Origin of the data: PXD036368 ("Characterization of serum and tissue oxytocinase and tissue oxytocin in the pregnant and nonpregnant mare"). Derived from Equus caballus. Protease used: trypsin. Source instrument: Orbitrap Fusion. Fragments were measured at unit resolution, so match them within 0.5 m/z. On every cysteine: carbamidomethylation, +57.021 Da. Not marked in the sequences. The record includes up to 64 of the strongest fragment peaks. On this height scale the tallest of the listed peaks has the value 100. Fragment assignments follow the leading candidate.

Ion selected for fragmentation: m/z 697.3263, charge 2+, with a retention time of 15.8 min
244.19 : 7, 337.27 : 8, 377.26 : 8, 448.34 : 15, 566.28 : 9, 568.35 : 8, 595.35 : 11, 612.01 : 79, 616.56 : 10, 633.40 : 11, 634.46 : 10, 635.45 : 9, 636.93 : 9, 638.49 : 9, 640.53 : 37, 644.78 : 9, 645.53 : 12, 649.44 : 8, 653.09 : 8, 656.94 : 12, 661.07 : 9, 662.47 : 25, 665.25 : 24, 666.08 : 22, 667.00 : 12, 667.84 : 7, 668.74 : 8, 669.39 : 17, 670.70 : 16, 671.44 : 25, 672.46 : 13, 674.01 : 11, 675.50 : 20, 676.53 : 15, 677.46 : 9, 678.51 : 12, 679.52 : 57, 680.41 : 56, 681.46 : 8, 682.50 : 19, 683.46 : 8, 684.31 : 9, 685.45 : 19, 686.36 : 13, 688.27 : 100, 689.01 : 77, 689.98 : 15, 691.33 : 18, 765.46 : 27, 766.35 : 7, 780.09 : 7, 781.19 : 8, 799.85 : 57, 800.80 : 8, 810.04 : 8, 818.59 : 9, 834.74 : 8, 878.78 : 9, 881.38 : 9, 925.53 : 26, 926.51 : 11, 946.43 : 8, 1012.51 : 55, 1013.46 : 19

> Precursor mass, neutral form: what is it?
The m/z less the proton mass (1.00728), all multiplied by 2, is 1392.638 Da.

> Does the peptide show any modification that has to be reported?
Yes. To be listed: oxidation on M9.

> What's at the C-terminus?
K (lysine).

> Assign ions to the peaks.
| m/z | ion |
|---|---|
| 377.26 | y3 +TEK |
| 448.34 | y4 +A |
| 595.35 | y5 +M(ox) |
| 765.46 | y7 +GI |
| 925.53 | y8 +C |
| 1012.51 | y9 +S |
| 612.01 | y11++ +PI |
| 640.53 | y12++ +G |
| 946.43 | b9 |
| 669.39 | b7-NH3 |
| 688.27 | precursor-H2O++ |
| 766.35 | y7 isotope |
| 926.51 | y8 isotope |
| 1013.46 | y9 isotope |

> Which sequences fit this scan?
NGPISCGIM(ox)ATEK
How sure: 0.99
Other possibilities: none

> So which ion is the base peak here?
The ion observed at m/z 688.27 is precursor-H2O++. It represents the whole peptide after loss of water.